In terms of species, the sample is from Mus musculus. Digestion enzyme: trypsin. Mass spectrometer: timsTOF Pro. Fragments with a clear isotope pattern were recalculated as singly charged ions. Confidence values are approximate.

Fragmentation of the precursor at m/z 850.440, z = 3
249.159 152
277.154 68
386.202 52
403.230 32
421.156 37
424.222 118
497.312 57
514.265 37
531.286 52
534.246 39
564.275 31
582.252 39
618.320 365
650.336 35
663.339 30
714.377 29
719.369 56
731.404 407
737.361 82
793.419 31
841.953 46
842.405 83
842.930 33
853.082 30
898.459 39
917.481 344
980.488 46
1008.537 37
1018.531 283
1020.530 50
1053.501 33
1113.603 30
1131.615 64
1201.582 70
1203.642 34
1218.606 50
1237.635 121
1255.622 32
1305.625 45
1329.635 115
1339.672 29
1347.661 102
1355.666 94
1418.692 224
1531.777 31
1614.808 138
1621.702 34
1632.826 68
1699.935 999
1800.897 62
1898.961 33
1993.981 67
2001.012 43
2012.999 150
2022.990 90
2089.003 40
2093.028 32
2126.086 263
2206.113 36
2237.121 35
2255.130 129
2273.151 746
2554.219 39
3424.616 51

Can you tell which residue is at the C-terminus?
K, that is, lysine.

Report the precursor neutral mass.
2548.298 Da, found by subtracting 1.00728 from the m/z and multiplying the difference by 3.

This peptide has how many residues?
21 amino acid residues.

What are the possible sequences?
YIFIDESHITQALTWLSQQQK, almost certain

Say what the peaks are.
a2 (249.16) | b2 (277.15) | y3-17 (386.20) | y3 (403.23) | b3 (424.22) | y4-17 (514.27) | y4 (531.29) | y5 (618.32) | y6-17 (714.38) | y6 (731.40) | y7 (917.48) | y8 (1018.53) | y9-18 (1113.60) | y9 (1131.62) | b10-18 (1201.58) | b11-18 (1329.64) | b11 (1347.66) | b12 (1418.69) | b13 (1531.78) | b14-18 (1614.81) | b14 (1632.83) | b15-18 (1800.90) | b17-18 (2001.01) | y17 (2013.00) | y18 (2126.09) | y19-18 (2255.13) | y19 (2273.15)

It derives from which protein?
Alpha-2-macroglobulin-P (A2m, Q6GQT1), residues 1055 to 1075.

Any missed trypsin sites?
Missed cleavages: none.

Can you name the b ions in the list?
b2, b3, b11, b12, b13 and b14.

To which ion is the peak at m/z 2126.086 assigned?
The peak at m/z 2126.086 comes from y18, that is, the last 18 residues (IDESHITQALTWLSQQQK), charge 1+.